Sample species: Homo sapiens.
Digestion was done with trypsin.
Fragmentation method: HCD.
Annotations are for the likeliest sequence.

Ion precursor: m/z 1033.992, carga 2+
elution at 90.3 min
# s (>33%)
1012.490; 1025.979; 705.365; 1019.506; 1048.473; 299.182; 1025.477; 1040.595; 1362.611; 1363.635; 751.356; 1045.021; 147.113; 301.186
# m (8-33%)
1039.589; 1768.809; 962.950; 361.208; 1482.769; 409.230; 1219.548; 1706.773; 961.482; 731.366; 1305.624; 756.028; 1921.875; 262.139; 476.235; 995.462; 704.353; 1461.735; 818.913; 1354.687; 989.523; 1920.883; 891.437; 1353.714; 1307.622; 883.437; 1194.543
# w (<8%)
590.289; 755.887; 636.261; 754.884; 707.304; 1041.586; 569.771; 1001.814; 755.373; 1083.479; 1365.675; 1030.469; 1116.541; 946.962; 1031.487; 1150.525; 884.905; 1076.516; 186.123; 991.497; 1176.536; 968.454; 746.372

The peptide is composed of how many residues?
Peptide length = 17 residues.

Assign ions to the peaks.
1025.979 -> p-NH3 2+ 13C, 705.365 -> b6, 1019.506 -> b8, 1048.473 -> y9, 299.182 -> b2, 1025.477 -> p-NH3 2+, 1362.611 -> y11, 147.113 -> y1, 1768.809 -> y15, 962.950 -> y16 2+, 361.208 -> y3, 1706.773 -> b14, 1921.875 -> b16 13C, 262.139 -> y2, 476.235 -> y4, 1920.883 -> b16, 891.437 -> b7, 636.261 -> y5, 707.304 -> y6, 1030.469 -> y9-H2O, 1116.541 -> b9, 884.905 -> y15 2+, 1176.536 -> y10

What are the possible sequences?
(+43.01)-VRPPPDWQPPFAC(+57.02)DVDK [0.99]